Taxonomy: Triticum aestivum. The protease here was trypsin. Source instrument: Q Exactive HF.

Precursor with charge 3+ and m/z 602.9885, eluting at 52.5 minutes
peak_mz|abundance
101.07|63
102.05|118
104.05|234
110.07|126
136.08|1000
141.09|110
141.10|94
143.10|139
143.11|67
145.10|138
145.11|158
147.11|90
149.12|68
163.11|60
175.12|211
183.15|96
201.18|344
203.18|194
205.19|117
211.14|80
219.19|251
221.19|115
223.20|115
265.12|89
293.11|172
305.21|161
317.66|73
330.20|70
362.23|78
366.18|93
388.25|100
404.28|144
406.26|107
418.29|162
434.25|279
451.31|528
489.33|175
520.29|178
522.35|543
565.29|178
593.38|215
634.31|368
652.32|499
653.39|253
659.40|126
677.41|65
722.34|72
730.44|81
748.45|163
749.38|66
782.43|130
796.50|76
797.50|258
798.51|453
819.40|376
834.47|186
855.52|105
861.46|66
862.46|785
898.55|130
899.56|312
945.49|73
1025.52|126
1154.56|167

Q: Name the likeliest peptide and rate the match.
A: [+304.2054]-EMSPLYEMAK[+304.2054] (99%)

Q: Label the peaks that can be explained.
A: [(451.31, "y1"), (522.35, "y2"), (653.39, "y3"), (782.43, "y4"), (945.49, "y5"), (434.25, "b1"), (565.29, "b2"), (652.32, "b3"), (749.38, "b4"), (862.46, "b5"), (1025.52, "b6"), (1154.56, "b7"), (634.31, "b3-H2O"), (406.26, "a1"), (834.47, "a5"), (183.15, "internal PL-CO"), (211.14, "internal PL"), (265.12, "internal YE-CO"), (293.11, "internal YE"), (102.05, "immonium E"), (104.05, "immonium M"), (136.08, "immonium Y"), (305.21, "tag ion")]

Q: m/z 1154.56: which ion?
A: Assignment for m/z 1154.56: b7, i.e. the first 7 residues (EMSPLYE), charge 1+.

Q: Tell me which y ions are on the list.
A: y1, y2, y3, y4 and y5.